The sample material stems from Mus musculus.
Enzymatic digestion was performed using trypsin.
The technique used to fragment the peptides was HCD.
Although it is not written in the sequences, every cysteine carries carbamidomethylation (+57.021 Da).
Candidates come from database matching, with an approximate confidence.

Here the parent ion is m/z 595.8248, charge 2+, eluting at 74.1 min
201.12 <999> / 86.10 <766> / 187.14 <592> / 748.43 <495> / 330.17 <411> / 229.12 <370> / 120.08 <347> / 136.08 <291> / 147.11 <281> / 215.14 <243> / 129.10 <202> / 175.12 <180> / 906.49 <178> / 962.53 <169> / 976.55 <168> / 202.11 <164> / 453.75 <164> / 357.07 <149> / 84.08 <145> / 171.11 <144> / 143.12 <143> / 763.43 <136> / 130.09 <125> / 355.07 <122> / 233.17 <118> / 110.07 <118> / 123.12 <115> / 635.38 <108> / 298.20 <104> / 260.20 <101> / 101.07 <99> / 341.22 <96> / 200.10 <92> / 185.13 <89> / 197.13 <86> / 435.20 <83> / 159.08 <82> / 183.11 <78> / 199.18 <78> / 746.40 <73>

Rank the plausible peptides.
DLAQQFEVLK 99%

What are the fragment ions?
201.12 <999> [a2] / 86.10 <766> [immonium L/I] / 187.14 <592> [?] / 748.43 <495> [?] / 330.17 <411> [?] / 229.12 <370> [b2] / 120.08 <347> [immonium F] / 136.08 <291> [?] / 147.11 <281> [y1] / 215.14 <243> [?] / 129.10 <202> [y1-H2O] / 175.12 <180> [?] / 906.49 <178> [?] / 962.53 <169> [y8] / 976.55 <168> [?] / 202.11 <164> [?] / 453.75 <164> [?] / 357.07 <149> [?] / 84.08 <145> [immonium K-NH3] / 171.11 <144> [?] / 143.12 <143> [?] / 763.43 <136> [y6] / 130.09 <125> [y1-NH3] / 355.07 <122> [?] / 233.17 <118> [?] / 110.07 <118> [?] / 123.12 <115> [?] / 635.38 <108> [y5] / 298.20 <104> [?] / 260.20 <101> [y2] / 101.07 <99> [immonium Q] / 341.22 <96> [?] / 200.10 <92> [AQ internal] / 185.13 <89> [LA internal] / 197.13 <86> [?] / 435.20 <83> [?] / 159.08 <82> [?] / 183.11 <78> [?] / 199.18 <78> [?] / 746.40 <73> [y6-NH3]

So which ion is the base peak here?
The signal at m/z 201.12 corresponds to a2, namely the first 2 residues (DL), charge 1+, minus CO.